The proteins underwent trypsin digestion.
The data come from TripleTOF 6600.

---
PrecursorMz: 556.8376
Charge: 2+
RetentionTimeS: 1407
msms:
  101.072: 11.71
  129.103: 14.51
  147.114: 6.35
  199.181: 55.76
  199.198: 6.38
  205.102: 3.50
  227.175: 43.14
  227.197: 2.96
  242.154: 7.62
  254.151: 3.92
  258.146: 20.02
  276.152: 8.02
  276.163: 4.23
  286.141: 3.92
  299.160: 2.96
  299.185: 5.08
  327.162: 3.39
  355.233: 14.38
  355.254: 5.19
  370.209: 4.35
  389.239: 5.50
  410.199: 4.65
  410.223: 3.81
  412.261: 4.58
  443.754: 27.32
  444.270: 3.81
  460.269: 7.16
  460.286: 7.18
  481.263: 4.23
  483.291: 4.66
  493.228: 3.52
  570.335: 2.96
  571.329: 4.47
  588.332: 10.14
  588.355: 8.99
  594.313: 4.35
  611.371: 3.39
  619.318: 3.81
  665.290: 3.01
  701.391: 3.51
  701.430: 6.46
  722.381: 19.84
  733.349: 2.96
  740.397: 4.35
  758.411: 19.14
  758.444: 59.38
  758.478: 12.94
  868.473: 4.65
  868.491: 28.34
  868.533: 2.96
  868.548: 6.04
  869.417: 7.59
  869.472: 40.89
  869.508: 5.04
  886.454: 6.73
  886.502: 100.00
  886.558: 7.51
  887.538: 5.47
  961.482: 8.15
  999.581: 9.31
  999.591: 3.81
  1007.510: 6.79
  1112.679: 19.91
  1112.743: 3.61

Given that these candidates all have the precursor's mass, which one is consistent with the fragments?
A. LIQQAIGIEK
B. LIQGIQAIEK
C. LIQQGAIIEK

Option B, LIQGIQAIEK. b and y ions with a match: 10 for A, 13 for B and 10 for C.

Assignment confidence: very high
What each peak is:
101.072,Q immonium
129.103,y1-H2O
147.114,y1
199.181,a2
227.175,b2
258.146,y2-H2O
276.152,y2
355.233,b3
370.209,int. GIQA
389.239,y3
412.261,b4
443.754,y8++
460.269,y4
570.335,y5-H2O
588.332,y5
701.430,y6
758.444,y7
868.491,y8-H2O
869.472,y8-NH3
886.502,y8
999.581,y9